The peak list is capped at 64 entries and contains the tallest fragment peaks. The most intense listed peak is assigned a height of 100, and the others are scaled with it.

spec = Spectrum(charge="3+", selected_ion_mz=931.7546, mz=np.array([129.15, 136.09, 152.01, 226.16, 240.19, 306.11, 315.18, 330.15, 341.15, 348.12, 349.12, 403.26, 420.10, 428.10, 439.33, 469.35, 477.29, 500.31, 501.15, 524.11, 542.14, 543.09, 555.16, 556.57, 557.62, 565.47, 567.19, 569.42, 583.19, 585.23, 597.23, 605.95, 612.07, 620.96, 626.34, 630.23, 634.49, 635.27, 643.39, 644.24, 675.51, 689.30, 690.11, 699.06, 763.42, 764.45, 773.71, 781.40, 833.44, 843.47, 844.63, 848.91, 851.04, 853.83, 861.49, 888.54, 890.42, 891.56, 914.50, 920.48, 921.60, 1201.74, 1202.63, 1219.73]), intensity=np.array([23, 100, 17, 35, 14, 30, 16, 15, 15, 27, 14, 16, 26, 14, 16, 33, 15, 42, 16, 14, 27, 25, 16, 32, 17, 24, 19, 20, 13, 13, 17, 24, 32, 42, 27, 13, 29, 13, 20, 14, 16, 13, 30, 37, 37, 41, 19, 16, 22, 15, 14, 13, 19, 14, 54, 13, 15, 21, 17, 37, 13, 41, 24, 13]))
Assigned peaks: none made
Peptide: unknown

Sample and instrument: Sample origin: Mus musculus. Spectra from Orbitrap Fusion Lumos. MS2 resolution: low (0.5 m/z tolerance).